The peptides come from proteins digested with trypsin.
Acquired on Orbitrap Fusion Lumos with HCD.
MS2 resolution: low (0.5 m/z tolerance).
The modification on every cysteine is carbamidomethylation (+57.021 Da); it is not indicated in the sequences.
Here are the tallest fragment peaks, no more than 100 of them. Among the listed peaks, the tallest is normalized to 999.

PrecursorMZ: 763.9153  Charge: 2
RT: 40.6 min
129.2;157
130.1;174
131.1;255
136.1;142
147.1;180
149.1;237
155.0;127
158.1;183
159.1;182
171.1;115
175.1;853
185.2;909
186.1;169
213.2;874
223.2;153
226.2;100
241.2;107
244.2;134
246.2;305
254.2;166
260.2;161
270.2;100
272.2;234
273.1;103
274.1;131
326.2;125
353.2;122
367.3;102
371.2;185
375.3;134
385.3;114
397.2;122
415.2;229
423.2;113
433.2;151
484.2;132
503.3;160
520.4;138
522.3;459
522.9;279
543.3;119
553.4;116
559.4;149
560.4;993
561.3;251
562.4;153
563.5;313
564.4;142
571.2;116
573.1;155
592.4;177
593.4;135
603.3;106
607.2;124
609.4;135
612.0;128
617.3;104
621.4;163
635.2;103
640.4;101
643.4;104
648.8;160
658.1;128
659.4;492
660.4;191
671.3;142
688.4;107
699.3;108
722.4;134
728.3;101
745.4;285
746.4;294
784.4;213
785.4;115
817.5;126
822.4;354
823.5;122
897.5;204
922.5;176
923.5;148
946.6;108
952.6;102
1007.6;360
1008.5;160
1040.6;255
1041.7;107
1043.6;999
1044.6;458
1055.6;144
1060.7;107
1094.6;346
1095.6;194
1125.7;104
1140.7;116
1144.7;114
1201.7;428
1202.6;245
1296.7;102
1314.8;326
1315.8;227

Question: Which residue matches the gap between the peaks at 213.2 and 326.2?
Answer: Here the gap is 113.0, a match for leucine or isoleucine (L/I) with its residue mass of 113.1.

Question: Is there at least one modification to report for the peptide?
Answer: No reportable modification.

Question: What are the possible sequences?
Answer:
#1 LVLGTPEEQHYIK: 0.99

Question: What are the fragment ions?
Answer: {"136.1": "Imm-Y", "147.1": "y1", "185.2": "a2", "213.2": "b2", "260.2": "y2", "326.2": "b3", "423.2": "y3", "484.2": "b5", "522.3": "y8(2+)", "560.4": "y4", "561.3": "y4 M+1", "563.5": "b6-H2O", "564.4": "b6-H2O M+1", "573.1": "y9(2+)", "658.1": "y11(2+)", "688.4": "y5", "817.5": "y6", "946.6": "y7", "1043.6": "y8", "1044.6": "y8 M+1", "1144.7": "y9", "1201.7": "y10", "1202.6": "y10 M+1", "1296.7": "y11-H2O", "1314.8": "y11", "1315.8": "y11 M+1"}

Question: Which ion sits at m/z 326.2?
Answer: Assignment for m/z 326.2: b3, i.e. the first 3 residues (LVL), charge 1+.

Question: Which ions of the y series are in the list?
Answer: y1, y2, y3, y4, y5, y6, y7, y8, y9, y10 and y11.

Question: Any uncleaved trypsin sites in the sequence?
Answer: None were missed.

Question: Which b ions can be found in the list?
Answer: b2, b3 and b5.